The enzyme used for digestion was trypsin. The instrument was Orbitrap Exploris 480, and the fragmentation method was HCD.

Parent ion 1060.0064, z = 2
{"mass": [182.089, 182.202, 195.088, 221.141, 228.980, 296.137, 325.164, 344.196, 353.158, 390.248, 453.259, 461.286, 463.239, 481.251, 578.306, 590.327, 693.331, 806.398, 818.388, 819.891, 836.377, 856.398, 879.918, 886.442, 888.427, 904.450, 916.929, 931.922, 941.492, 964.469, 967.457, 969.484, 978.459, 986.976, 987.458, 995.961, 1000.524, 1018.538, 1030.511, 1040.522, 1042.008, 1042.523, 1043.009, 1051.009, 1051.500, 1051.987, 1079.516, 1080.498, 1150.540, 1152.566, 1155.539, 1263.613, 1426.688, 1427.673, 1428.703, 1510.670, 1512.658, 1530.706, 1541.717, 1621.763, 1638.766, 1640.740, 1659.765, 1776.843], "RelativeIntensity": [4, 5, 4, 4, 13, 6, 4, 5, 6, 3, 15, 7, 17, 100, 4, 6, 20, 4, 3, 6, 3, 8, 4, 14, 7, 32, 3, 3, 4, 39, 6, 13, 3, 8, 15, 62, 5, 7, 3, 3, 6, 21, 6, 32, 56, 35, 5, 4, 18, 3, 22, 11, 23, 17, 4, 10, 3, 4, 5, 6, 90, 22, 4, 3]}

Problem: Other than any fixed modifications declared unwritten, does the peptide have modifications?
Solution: No, none.

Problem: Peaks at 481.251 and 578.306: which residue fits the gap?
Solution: That is a gap of 97.055, so it matches proline (P) (residue mass 97.053).

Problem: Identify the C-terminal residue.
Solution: Residue: lysine (K).

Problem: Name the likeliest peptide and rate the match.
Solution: KGTGHPDYIADSASEEASRK - high

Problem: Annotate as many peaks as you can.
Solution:
| m/z | ion |
|---|---|
| 195.088 | internal GH |
| 296.137 | internal TGH |
| 344.196 | b_4 |
| 353.158 | internal GTGH |
| 390.248 | y_3 |
| 453.259 | a_5 |
| 461.286 | y_4 |
| 463.239 | b_5-H2O |
| 481.251 | b_5 |
| 578.306 | b_6 |
| 590.327 | y_5 |
| 693.331 | b_7 |
| 806.398 | y_7 |
| 819.891 | y_15++ |
| 856.398 | b_8 |
| 888.427 | y_16++ |
| 916.929 | y_17++ |
| 941.492 | a_9 |
| 964.469 | y_9 |
| 967.457 | y_18++ |
| 969.484 | b_9 |
| 978.459 | b_19-NH3++ |
| 987.458 | y_19-NH3++ |
| 995.961 | y_19++ |
| 1040.522 | b_10 |
| 1051.009 | p-H2O++ |
| 1051.500 | p-NH3++ |
| 1079.516 | y_10 |
| 1150.540 | y_11 |
| 1155.539 | b_11 |
| 1263.613 | y_12 |
| 1426.688 | y_13 |
| 1512.658 | b_15-NH3 |
| 1541.717 | y_14 |
| 1621.763 | y_15-NH3 |
| 1638.766 | y_15 |
| 1640.740 | b_16-H2O |

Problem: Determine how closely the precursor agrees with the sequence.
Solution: Error +0.2 ppm vs. calculated m/z 1060.0062.

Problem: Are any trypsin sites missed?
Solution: 2 left uncut: after K1 and R19.